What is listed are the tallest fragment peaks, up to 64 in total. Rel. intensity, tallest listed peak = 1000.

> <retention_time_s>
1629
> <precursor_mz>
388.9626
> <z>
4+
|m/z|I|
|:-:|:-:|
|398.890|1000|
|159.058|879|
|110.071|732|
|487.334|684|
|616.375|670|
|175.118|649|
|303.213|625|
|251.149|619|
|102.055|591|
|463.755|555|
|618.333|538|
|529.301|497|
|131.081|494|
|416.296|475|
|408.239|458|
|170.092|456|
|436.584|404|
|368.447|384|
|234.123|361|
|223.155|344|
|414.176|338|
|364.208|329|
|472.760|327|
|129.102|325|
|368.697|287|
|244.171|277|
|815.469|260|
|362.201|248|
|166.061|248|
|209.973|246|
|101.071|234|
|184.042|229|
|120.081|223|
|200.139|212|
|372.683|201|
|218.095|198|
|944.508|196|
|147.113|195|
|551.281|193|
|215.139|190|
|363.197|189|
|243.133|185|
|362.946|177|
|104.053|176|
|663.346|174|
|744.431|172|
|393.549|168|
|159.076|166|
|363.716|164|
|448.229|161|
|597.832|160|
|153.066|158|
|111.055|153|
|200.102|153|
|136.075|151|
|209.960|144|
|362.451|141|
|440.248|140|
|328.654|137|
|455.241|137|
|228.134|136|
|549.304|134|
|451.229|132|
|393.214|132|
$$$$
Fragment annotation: 175.118 [y1 +R], 303.213 [y2 +K], 416.296 [y3 +I], 487.334 [y4 +A], 244.171 [y4^2+], 616.375 [y5 +E], 744.431 [y6 +Q], 815.469 [y7 +A], 408.239 [y7^2+], 944.508 [y8 +E], 472.760 [y8^2+], 529.301 [y9^2+ +I], 597.832 [y10^2+ +H], 398.890 [y10^3+], 436.584 [y11^3+ +I], 200.139 [y3-NH3^2+], 363.716 [y6-H2O^2+], 364.208 [y6-NH3^2+], 463.755 [y8-H2O^2+], 218.095 [a2], 200.102 [internal AQ], 215.139 [internal IE-CO], 223.155 [internal IH-CO], 243.133 [internal IE], 251.149 [internal IH], 451.229 [internal HIEA], 101.071 [Q immonium], 102.055 [E immonium], 104.053 [M immonium], 110.071 [H immonium]
Match: NMIHIEAQEAIKR
Match probability: 0.99
Modified residues: none | Molecular formula: C66H113N21O20S | Monoisotopic mass: 1551.8191 Da | Intensity explained: 58% | Cleavages seen: 11 of 12 | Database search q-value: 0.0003 | Source protein: PDZ and LIM domain protein 5-like isoform X1 (LOC116308055, A0A6P8J2Q6) | Observed mass: 1551.821 Da | Stretches of unproven order: N1-M2

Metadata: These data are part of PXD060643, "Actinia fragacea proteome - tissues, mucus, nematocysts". The origin of the sample is Actinia fragacea. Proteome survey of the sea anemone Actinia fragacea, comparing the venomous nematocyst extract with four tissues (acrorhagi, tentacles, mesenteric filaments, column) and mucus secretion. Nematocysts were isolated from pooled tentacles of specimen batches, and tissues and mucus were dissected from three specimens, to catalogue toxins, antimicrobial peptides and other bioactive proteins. SDT lysis with sonication (tissues homogenised), FASP with trypsin digestion, C18 desalting; nano-LC-MS/MS on PepMap C18 column, Q Exactive HF, positive mode, data-dependent top-15 acquisition. Experimental condition: extract: SDT buffer protein extract, trypsin digest. The peptides come from proteins digested with trypsin. Recorded on Q Exactive HF.